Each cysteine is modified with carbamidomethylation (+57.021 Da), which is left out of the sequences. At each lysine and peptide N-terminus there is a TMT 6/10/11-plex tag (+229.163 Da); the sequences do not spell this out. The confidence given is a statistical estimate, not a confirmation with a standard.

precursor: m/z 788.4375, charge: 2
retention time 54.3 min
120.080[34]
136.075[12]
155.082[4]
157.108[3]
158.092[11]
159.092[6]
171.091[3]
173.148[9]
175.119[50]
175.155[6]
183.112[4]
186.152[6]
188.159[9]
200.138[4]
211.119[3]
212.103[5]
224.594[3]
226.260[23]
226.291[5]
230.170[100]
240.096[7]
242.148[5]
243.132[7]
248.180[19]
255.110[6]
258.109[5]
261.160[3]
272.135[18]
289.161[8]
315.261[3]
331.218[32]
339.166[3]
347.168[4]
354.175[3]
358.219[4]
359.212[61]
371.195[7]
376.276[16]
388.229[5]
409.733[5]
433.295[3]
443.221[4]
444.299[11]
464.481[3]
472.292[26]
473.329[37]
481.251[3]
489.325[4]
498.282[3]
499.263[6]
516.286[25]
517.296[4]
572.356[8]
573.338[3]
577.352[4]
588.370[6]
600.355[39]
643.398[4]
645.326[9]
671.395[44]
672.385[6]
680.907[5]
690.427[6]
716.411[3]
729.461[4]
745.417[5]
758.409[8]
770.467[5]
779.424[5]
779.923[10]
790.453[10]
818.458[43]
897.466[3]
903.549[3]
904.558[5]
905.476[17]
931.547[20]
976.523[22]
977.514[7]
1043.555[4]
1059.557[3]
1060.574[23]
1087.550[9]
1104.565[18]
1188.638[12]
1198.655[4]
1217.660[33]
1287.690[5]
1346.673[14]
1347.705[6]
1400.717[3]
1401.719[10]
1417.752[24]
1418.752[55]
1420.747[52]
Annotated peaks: 175.119 is y1+ +R | 289.161 is y2+ +N | 388.229 is y3+ +V | 516.286 is y4+ +Q | 645.326 is y5+ +E | 758.409 is y6+ +L | 905.476 is y7+ +F | 976.523 is y8+ +A | 1104.565 is y9+ +Q | 1217.660 is y10+ +L | 359.212 is b1+ +E | 472.292 is b2+ +L | 600.355 is b3+ +Q | 671.395 is b4+ +A | 818.458 is b5+ +F | 931.547 is b6+ +L | 1060.574 is b7+ +E | 1188.638 is b8+ +Q | 1287.690 is b9+ +V | 157.108 is y1-H2O+ | 158.092 is y1-NH3+ | 272.135 is y2-NH3+ | 499.263 is y4-NH3+ | 371.195 is y6-NH3++ | 1087.550 is y9-NH3+ | 1043.555 is b7-NH3+ | 331.218 is a1+ | 444.299 is a2+ | 572.356 is a3+ | 643.398 is a4+ | 903.549 is a6+ | 779.424 is precursor-H2O++ | 779.923 is precursor-NH3++ | 240.096 is int. EQ-H2O | 242.148 is int. LQ | 243.132 is int. LE | 258.109 is int. EQ | 261.160 is int. FL | 347.168 is int. QAF | 120.080 is immonium F | 230.170 is intact tag
Rank 1: ELQAFLEQVNR (confidence 0.99)
PTMs: only the fixed ones
Molecular formula: C67[13C]4H115N18[15N]O21
Calculated monoisotopic mass: 1574.8619 Da
Explained intensity: 62%
Bonds covered: 10 of 10
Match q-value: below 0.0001
Source protein: Microtubule cross-linking factor 1 (MTCL1, Q9Y4B5)
Order not fixed by the main ion series: none

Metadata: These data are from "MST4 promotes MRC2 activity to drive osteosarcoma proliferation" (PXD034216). Source species: Homo sapiens. Sample conditions: strain: SaOS-2; material: osteosarcoma cells; tmt mix: MST4 overexpression and empty vector control, three replicates each. The protease used was trypsin. Which instrument and fragmentation? Orbitrap Fusion and HCD.